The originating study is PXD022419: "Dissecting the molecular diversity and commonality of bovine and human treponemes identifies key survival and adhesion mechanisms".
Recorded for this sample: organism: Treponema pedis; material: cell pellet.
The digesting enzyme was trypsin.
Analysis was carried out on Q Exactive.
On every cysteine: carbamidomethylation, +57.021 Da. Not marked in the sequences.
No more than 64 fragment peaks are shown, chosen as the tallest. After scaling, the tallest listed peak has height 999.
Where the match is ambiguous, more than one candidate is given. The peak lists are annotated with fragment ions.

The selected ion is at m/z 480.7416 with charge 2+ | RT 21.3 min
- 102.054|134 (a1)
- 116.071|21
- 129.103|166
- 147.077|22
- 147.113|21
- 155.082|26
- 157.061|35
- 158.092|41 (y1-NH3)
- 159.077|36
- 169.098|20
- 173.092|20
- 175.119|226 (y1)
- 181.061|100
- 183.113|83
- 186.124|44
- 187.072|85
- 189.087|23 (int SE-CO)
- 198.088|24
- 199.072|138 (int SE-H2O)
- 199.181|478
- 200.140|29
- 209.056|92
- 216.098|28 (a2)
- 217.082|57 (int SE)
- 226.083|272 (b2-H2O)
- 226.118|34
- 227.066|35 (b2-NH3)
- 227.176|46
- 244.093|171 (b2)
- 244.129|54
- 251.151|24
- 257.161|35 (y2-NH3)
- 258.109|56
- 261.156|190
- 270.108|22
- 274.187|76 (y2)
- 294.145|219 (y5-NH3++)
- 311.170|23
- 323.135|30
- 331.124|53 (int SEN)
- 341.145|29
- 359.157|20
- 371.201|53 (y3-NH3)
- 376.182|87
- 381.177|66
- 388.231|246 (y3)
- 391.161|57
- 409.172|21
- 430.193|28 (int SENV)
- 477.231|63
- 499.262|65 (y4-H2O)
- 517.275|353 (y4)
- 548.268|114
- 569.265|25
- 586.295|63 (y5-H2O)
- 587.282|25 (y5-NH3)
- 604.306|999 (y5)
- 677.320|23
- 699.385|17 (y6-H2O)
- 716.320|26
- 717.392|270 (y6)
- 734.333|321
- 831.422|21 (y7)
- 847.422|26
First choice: ENLSENVR
Confidence: 99%
PTMs: none; Calculated mass: 959.4672 Da; Error: +1.5 ppm; Matched intensity: 58%; Backbone bonds with an ion: 7 of 7; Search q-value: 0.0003; From protein: Signal peptide peptidase SppA (sppA, S5ZZ90); Position in protein: 217-224; Measured neutral mass: 959.469 Da